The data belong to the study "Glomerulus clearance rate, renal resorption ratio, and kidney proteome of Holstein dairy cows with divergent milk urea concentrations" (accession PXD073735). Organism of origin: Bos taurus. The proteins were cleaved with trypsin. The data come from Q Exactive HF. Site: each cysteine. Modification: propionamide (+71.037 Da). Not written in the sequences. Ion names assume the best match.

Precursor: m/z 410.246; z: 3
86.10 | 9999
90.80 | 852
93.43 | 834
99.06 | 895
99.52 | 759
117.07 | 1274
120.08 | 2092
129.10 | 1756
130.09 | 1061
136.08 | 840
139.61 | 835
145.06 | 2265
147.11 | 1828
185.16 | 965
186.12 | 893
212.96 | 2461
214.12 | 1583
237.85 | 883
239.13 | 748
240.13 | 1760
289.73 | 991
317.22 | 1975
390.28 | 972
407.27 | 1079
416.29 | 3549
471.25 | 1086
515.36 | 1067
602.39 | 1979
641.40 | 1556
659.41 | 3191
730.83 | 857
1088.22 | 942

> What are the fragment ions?
147.11 (y1) | 317.22 (y3) | 416.29 (y4) | 515.36 (y5) | 602.39 (y6) | 659.41 (y7) | 145.06 (b2) | 471.25 (b5) | 129.10 (y1-18) | 130.09 (y1-17) | 641.40 (y7-18) | 240.13 (b3-18) | 117.07 (a2) | 186.12 (internal VN-28) | 214.12 (internal VN) | 86.10 (imm L/I)

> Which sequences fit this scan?
GSIVNVGSVVGLK 99%

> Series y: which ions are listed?
y1, y3, y4, y5, y6 and y7.

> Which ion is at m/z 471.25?
For m/z 471.25, the assignment is b5: the first 5 residues (GSIVN), charge 1+.